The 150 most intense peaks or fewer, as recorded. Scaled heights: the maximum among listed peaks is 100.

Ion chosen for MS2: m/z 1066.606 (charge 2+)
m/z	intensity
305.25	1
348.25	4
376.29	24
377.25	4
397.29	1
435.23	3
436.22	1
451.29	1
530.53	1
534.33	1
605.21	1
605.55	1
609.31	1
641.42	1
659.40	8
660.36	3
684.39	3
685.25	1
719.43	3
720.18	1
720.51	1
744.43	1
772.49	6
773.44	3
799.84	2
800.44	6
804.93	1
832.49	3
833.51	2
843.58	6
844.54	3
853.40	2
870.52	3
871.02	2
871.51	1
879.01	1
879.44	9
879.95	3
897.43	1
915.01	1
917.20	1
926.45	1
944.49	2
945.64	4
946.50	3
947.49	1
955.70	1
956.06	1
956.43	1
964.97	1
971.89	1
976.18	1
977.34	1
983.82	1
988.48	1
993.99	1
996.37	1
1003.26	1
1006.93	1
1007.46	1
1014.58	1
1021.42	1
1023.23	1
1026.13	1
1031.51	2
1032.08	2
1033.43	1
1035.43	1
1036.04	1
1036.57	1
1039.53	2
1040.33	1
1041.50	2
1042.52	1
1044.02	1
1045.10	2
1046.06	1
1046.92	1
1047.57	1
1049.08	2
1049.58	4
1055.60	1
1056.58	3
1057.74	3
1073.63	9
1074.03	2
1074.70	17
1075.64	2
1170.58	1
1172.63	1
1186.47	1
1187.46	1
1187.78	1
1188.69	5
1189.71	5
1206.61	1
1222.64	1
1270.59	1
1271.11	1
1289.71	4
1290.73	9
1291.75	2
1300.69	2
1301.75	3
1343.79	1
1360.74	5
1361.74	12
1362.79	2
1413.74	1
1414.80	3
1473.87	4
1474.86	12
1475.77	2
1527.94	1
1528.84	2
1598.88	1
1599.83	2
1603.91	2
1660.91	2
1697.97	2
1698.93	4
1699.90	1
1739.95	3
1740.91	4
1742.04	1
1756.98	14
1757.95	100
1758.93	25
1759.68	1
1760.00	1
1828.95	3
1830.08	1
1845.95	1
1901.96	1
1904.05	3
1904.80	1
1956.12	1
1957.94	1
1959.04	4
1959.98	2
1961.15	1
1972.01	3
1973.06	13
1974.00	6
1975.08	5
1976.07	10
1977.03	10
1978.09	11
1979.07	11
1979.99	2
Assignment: [TMTpro]-APGELATDQLLNAVFLR, 99%
Elemental formula: C90[13C]7H159N23[15N]2O28
Intensity explained: 26%
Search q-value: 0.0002
From protein: MoxR-like ATPase (KY5_6770c, A0A291QJP4)
Protein positions: 293-309
Species: Streptomyces formicae
Annotated peaks:
mz,ion
348.25,a(1)
376.29,b(1)
377.25,b(1) isotope
435.23,y(3)
436.22,y(3) isotope
659.40,b(4)
660.36,b(4) isotope
719.43,y(6)
772.49,b(5)
773.44,b(5) isotope
832.49,y(7)
833.51,y(7) isotope
843.58,b(6)
844.54,b(6) isotope
879.44,y(16)^2
945.64,y(8)
1056.58,y(9)-NH3
1073.63,y(9)
1188.69,y(10)
1289.71,y(11)
1300.69,b(10)
1360.74,y(12)
1473.87,y(13)
1739.95,y(16)-NH3
1740.91,y(16)-NH3 isotope
1756.98,y(16)

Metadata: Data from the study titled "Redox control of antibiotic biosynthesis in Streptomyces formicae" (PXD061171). The sample is from Streptomyces formicae. Enzyme: trypsin. The measurements used Orbitrap Eclipse as the mass spectrometer and CID for fragmentation. Low-resolution MS/MS; allow 0.5 m/z on fragment masses.